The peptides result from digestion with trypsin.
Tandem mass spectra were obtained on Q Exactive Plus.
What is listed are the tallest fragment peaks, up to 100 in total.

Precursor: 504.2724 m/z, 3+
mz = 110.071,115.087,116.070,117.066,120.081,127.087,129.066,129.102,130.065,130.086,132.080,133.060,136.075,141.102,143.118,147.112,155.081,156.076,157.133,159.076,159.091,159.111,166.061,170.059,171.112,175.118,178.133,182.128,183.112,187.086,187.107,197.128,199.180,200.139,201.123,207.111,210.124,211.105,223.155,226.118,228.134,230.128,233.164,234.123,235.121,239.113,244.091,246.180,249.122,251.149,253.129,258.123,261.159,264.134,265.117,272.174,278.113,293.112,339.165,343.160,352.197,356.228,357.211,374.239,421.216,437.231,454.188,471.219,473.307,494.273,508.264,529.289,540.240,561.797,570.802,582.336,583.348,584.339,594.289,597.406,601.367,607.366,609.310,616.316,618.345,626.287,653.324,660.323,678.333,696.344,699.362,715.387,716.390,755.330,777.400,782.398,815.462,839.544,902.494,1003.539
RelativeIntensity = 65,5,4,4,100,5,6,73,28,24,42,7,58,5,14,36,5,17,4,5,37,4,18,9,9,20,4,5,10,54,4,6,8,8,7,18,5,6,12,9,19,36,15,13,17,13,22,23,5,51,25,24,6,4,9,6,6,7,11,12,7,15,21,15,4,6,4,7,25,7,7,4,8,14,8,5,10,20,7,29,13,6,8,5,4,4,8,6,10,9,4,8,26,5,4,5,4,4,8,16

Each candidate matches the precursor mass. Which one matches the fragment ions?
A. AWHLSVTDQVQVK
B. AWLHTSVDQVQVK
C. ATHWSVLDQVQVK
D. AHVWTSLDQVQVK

B, AWLHTSVDQVQVK. Matched ions (b and y): 9 for A, 14 for B, 6 for C and 6 for D.

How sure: firm
Identified fragments: imm H (110.071), y1-H2O (129.102), y1-NH3 (130.086), y1 (147.112), imm W (159.091), a2 (230.128), y2 (246.180), b2 (258.123), internal-VDQ (343.160), internal-LHT (352.197), y3-H2O (356.228), y3-NH3 (357.211), y3 (374.239), internal-WLH (437.231), internal-DQVQ (471.219), y4 (473.307), b4 (508.264), y10-H2O²⁺ (561.797), y10²⁺ (570.802), y5-NH3 (584.339), y5 (601.367), b5 (609.310), y11-H2O²⁺ (618.345), b6-H2O (678.333), b6 (696.344), y6-NH3 (699.362), y6 (716.390), b7-H2O (777.400), y7 (815.462), y8 (902.494), y9 (1003.539)